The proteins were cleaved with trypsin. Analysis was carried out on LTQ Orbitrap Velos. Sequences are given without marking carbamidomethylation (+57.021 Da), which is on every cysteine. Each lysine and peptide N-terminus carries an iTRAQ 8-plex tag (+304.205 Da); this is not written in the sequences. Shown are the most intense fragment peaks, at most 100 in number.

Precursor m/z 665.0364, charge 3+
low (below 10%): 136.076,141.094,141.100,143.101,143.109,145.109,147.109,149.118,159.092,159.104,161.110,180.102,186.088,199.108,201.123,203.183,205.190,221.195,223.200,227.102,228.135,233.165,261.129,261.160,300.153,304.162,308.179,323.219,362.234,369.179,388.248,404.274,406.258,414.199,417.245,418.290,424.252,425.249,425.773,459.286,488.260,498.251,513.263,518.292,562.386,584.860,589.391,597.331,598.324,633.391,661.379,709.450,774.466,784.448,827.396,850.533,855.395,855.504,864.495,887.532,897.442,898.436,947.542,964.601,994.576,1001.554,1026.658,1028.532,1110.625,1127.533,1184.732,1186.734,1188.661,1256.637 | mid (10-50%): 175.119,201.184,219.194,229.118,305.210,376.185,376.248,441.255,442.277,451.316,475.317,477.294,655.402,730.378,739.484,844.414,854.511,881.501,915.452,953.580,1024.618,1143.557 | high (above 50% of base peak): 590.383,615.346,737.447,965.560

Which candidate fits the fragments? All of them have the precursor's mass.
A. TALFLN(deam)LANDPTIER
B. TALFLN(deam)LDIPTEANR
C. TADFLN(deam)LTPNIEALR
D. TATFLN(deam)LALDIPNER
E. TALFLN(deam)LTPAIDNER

A
Looking at matched b and y ions, we get 18 for A, 11 for B, 3 for C, 4 for D and 12 for E.

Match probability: 99%
Peak annotations: 175.119 (y1); 186.088 (internal-AN); 199.108 (internal-PT); 201.123 (internal-LN(deam)-CO); 229.118 (internal-LN(deam)); 233.165 (internal-LF-CO); 261.160 (internal-LF); 300.153 (internal-N(deam)LA); 304.162 (y2); 305.210 (whole tag); 308.179 (y5++); 376.185 (internal-FLN(deam)); 406.258 (b1); 414.199 (y7-NH3++); 417.245 (y3); 459.286 (b2-H2O); 477.294 (b2); 518.292 (y4); 562.386 (a3); 590.383 (b3); 597.331 (y5-H2O); 598.324 (y5-NH3); 615.346 (y5); 709.450 (a4); 730.378 (y6); 737.447 (b4); 827.396 (y7-NH3); 844.414 (y7); 850.533 (b5); 897.442 (y8-H2O); 898.436 (y8-NH3); 915.452 (y8); 947.542 (b6-H2O); 965.560 (b6); 1028.532 (y9); 1143.557 (y10); 1256.637 (y11)